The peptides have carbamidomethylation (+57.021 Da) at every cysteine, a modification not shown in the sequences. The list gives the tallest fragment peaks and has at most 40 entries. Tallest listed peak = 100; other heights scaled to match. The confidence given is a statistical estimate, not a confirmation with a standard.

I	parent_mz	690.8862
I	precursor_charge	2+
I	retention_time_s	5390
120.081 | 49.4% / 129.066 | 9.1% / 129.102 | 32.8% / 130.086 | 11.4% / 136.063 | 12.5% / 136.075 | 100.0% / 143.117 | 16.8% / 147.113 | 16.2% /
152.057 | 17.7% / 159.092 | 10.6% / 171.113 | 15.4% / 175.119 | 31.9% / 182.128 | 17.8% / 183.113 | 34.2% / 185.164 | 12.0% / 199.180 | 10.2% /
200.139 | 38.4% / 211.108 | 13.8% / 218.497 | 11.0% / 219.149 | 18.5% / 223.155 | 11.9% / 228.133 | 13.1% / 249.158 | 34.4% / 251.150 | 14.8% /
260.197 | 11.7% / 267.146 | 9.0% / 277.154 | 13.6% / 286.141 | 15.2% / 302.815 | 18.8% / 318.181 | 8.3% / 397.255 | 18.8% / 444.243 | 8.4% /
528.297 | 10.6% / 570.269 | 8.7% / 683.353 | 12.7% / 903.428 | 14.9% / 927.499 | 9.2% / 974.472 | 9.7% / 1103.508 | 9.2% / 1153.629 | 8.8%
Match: QVGIDLVQMHLK - 0.90
Calculated monoisotopic mass: 1379.7595 Da | Precursor mass error: -1.2 ppm | Intensity explained: 27% | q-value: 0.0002 | Protein: Class B acid phosphatase (aphA, B4ET41) | Residues: 117-128 | Order taken from the database: Q1-V2, G3-Q8
Interpreted peaks: 147.113 -> y1, 260.197 -> y2, 397.255 -> y3, 528.297 -> y4, 1153.629 -> y10, 228.133 -> b2, 129.102 -> y1-H2O, 130.086 -> y1-NH3, 211.108 -> b2-NH3, 267.146 -> b3-H2O, 200.139 -> a2, 286.141 -> int GID

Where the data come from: Species in the dataset: Candida albicans and Proteus mirabilis HI4320. Experimental condition: strain: HI4320; medium: KBM cell culture medium; treatment: none (unconditioned medium); time: 5 h. Digestion: trypsin. The mass spectrometer was Q Exactive HF.